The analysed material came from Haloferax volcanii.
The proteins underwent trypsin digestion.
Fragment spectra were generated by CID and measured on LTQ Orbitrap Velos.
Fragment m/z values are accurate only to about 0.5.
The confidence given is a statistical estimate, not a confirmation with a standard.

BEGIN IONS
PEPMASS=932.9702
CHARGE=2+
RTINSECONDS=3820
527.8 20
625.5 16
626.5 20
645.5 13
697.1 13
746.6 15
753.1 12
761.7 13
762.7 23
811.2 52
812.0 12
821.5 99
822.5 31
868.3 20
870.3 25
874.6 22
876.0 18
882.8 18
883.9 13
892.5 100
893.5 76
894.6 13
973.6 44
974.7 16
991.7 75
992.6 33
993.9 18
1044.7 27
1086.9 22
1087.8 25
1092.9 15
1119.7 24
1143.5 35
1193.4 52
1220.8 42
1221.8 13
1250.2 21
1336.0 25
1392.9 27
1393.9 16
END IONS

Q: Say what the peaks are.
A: y5 = 625.5, y7 +PV = 821.5, y8 +A = 892.5, y9 +V = 991.7, y10 +K = 1119.7, y11 +T = 1220.8, y12 +D = 1336.0, y13 +G = 1392.9, y13++ = 697.1, y14++ +E = 761.7, y15++ +V = 811.2, b6 = 645.5, b7 +T = 746.6, b8 +K = 874.6, b9 +V = 973.6, b10 +A = 1044.7, y7 13C = 822.5, b9 13C = 974.7, y9 13C = 992.6, y11 13C = 1221.8, y13 13C = 1393.9

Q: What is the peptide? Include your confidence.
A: MLVEGDTKVAPVYEGEK, high

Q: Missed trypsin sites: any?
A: 1 left uncut: after K8.

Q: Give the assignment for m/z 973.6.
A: The annotation at m/z 973.6 is b9, which stands for the first 9 residues (MLVEGDTKV), charge 1+.